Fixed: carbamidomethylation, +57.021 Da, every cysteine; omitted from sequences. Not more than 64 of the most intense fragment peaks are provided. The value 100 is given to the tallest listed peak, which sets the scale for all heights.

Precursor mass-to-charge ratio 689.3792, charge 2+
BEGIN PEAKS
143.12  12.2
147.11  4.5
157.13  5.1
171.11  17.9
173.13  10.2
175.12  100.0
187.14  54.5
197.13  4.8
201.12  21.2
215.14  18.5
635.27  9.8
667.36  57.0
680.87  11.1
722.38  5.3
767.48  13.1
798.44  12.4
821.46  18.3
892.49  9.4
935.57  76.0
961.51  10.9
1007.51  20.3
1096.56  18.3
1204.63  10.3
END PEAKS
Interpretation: TIRDAVAAYLER, probability 0.99
PTMs: none; Chemical formula: C60H100N18O19; Calculated mass: 1376.7412 Da; Bond coverage: 8 of 11; Measured neutral mass: 1376.744 Da
Peaks accounted for: 143.12 (internal AV-CO), 171.11 (internal AV), 175.12 (y(1)), 187.14 (a(2)), 197.13 (b(2)-H2O), 215.14 (b(2)), 680.87 (p-NH3(2+)), 722.38 (y(6)), 798.44 (b(8)), 821.46 (y(7)), 892.49 (y(8)), 961.51 (b(9)), 1007.51 (y(9))

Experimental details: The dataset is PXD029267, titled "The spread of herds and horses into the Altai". Experimental condition: organism: Homo sapiens; material: dental calculus (ancient). The digest was prepared with trypsin. What were the spectra measured on? Q Exactive HF.